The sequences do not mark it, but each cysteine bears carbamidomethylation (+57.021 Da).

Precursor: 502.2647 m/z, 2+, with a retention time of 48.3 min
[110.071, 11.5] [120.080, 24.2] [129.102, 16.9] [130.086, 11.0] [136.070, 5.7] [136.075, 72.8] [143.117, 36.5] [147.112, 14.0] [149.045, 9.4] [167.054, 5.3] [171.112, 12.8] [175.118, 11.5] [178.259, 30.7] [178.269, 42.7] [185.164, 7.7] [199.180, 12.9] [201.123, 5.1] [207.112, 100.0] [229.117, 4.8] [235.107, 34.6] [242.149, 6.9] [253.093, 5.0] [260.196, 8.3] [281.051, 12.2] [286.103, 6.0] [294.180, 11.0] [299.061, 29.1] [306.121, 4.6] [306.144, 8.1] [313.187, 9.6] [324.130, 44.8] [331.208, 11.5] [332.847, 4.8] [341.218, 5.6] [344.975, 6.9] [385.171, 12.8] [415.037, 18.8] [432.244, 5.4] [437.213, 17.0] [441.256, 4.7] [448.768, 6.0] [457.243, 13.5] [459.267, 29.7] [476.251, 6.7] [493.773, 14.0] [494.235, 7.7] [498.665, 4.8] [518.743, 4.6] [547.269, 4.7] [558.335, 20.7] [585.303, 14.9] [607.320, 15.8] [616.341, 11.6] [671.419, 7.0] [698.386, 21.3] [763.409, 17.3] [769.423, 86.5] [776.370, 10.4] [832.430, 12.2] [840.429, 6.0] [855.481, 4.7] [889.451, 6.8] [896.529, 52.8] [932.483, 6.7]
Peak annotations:
- 147.112: y1
- 294.180: y2
- 457.243: y3
- 585.303: y4
- 698.386: y5
- 769.423: y6
- 932.483: y7
- 235.107: b2
- 306.144: b3
- 129.102: y1-H2O
- 130.086: y1-NH3
- 207.112: a2
- 313.187: internal ALQ
- 476.251: internal YALQ
- 120.080: immonium F
- 136.075: immonium Y
Best hit: AYALQYFK - high
Mods: none | Monoisotopic mass: 1002.5175 Da | Mass error: -2.6 ppm | Share of listed intensity explained: 41% | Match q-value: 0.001 | Neutral mass: 1002.515 Da | Peptide ends: one end was not made by the enzyme | Stretches of unproven order: none

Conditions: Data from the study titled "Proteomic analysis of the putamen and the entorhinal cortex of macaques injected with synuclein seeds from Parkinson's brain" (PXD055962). Conditions of this sample: organism: Papio (baboon). Peptides were generated by digestion with trypsin. The instrument in this experiment was Orbitrap Fusion Lumos; ions were fragmented by HCD.